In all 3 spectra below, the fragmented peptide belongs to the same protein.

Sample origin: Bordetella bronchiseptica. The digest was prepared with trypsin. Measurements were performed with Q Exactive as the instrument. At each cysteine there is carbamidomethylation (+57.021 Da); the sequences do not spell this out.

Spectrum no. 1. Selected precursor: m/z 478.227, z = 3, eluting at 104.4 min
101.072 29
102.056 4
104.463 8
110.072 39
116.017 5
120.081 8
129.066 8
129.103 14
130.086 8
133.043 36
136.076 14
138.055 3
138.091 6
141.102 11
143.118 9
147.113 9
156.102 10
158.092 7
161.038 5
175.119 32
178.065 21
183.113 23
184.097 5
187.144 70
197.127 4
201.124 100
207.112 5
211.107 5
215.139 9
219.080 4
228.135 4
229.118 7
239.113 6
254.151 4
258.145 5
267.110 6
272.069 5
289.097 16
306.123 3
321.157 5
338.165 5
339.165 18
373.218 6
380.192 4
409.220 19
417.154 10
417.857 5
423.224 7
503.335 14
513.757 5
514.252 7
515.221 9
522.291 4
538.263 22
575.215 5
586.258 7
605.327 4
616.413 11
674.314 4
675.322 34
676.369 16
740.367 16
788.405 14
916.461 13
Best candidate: DLCQQIHEAYR, near certain
Annotation:
201.12 a2
110.07 Imm-H
133.04 Imm-C(cam)
675.32 y5
175.12 y1
101.07 Imm-Q
538.26 y4
409.22 y3
136.08 Imm-Y
788.41 y6
916.46 y7
417.15 int CQQ
229.12 b2
158.09 y1-NH3
514.25 y8-NH3(2+)
321.16 y2-NH3
338.17 y5(2+)
211.11 b2-H2O
513.76 y8-H2O(2+)
102.06 Imm-E
380.19 int IHE

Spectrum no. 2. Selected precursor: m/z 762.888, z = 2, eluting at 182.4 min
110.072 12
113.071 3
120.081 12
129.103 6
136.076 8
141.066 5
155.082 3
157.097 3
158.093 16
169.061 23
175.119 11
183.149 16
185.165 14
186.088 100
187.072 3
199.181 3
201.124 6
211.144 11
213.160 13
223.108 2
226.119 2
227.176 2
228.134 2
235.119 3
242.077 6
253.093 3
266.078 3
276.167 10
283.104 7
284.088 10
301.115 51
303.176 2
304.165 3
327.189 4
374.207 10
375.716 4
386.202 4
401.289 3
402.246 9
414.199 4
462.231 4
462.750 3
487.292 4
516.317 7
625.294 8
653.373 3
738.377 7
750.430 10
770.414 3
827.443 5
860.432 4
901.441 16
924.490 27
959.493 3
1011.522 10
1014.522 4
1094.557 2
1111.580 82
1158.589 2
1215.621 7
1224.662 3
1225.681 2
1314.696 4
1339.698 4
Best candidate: NADIPIYLYGETR, near certain
Annotation:
186.09 b2
1111.58 y9
301.12 b3
169.06 b2-NH3
158.09 a2
183.15 int IP-CO
901.44 y7
211.14 int IP
175.12 y1
276.17 y2
284.09 b3-NH3
374.21 int PIY
625.29 y5
136.08 Imm-Y
283.10 b3-H2O
738.38 y6
1339.70 y11
386.20 a4
462.23 y4
487.29 int IPIY
1014.52 y8
414.20 b4
1224.66 y10
187.07 int AD
1094.56 y9-NH3

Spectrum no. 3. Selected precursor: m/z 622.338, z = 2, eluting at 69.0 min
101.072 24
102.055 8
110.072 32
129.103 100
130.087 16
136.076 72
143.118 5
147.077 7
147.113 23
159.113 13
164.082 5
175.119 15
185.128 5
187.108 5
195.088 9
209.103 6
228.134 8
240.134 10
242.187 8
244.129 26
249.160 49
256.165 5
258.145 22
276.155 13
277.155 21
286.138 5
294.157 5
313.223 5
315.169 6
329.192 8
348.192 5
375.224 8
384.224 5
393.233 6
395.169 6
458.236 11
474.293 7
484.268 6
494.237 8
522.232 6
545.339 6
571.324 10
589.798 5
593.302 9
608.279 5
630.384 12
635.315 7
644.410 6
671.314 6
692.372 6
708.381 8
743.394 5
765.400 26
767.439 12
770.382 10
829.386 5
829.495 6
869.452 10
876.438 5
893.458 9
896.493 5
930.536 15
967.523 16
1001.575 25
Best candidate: YLAEHGVVVEK, near certain
Annotation:
129.10 y1-H2O
136.08 Imm-Y
249.16 a2
110.07 Imm-H
147.11 y1
258.15 y2-H2O
277.16 b2
967.52 y9
130.09 y1-NH3
276.16 y2
630.38 y6
767.44 y7
770.38 b7
869.45 b8
195.09 int HG
375.22 y3
102.06 Imm-E
474.29 y4
671.31 b6
484.27 y9(2+)
395.17 int AEHG
348.19 b3
294.16 int HGV
185.13 int LA
384.22 y7(2+)
256.17 int GVV

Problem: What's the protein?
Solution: Orn/Lys/Arg decarboxylase, major domain protein (L490_0597, A0ABR4RLS0).

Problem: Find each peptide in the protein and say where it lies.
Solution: NADIPIYLYGETR (95-107), YLAEHGVVVEK (558-568), DLCQQIHEAYR (628-638).

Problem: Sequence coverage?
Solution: Residue count: 35 covered of 756 total (5%).